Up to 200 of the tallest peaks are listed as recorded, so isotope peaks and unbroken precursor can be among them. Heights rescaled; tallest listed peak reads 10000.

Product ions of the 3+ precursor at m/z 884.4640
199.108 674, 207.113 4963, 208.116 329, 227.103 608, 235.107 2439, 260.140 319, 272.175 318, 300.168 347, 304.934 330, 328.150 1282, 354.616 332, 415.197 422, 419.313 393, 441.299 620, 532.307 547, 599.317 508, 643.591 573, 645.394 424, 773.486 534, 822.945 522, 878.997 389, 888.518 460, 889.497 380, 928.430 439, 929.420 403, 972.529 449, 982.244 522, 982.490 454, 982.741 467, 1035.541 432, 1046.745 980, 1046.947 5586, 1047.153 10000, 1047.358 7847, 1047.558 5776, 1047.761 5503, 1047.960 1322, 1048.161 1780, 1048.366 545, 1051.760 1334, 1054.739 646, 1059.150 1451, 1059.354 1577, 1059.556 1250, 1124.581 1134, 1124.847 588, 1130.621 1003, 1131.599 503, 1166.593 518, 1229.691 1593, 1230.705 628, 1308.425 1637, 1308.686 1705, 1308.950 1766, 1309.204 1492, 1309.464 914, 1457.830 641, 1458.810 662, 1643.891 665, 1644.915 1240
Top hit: SFFPETWLWDIVELGK[Carboxymethyl]IGQLSK
Reliability: 0.25
Runners-up: something unlisted - 0.75
Matched peaks: 532.307 is y5, 645.394 is y6, 888.518 is y8, 1130.621 is y10, 1229.691 is y11, 1457.830 is y13, 1643.891 is y14, 878.997 is y15 2+, 235.107 is b2, 207.113 is a2, 208.116 is a2 13C, 1230.705 is y11 13C

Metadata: Sampled organism(s): Dreissena polymorpha. enzyme=trypsin. Instrument | Q Exactive HF.